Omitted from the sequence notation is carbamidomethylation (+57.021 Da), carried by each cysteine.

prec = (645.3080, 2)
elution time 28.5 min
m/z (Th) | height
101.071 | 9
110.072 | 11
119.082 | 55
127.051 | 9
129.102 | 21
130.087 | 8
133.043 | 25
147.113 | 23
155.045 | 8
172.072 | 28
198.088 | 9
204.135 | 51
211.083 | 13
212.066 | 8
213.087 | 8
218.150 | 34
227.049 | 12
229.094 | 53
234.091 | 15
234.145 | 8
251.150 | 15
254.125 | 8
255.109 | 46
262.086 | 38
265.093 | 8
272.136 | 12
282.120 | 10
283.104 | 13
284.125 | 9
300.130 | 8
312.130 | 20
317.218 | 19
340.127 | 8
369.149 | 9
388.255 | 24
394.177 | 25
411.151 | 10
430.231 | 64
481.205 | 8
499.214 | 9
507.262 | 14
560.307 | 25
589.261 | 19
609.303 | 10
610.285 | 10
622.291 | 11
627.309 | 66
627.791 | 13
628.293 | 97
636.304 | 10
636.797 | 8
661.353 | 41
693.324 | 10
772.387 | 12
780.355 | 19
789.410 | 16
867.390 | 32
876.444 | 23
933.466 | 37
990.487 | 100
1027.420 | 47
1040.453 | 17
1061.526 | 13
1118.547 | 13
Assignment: GNGAGGSQTGDALGK
P(correct): 99%
Modifications: none
Formula: C50H84N18O22
Calculated monoisotopic mass: 1288.6008 Da
Mass error: +0.5 ppm
Backbone bonds with an ion: 12 of 14
From protein: Transcription factor 12 (TCF12, P30985)
Organism: Gallus gallus
Fragment ions: 101.071 -> immonium Q; 129.102 -> y1-H2O; 130.087 -> y1-NH3; 147.113 -> y1; 155.045 -> b2-NH3; 172.072 -> b2; 204.135 -> y2; 211.083 -> b3-H2O; 212.066 -> b3-NH3; 229.094 -> b3; 272.136 -> a4; 282.120 -> b4-H2O; 283.104 -> b4-NH3; 300.130 -> b4; 317.218 -> y3; 340.127 -> b5-NH3; 388.255 -> y4; 560.307 -> y6; 636.304 -> prec-H2O 2+; 636.797 -> prec-NH3 2+; 661.353 -> y7; 772.387 -> y8-NH3; 789.410 -> y8; 876.444 -> y9; 933.466 -> y10; 990.487 -> y11; 1061.526 -> y12; 1118.547 -> y13
Another precursor seems to contribute: TCCSSADICSK (2+, m/z 644.75): 234.145 -> y2; 262.086 -> b2; 394.177 -> y3; 507.262 -> y4; 622.291 -> y5; 693.324 -> y6; 780.355 -> y7; 867.390 -> y8; 1027.420 -> y9

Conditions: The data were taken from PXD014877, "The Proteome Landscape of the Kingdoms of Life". The sample: organism: Gallus gallus; fraction: high-pH fraction 7. Protein cleavage by trypsin. MS/MS on Q Exactive, fragmentation by HCD.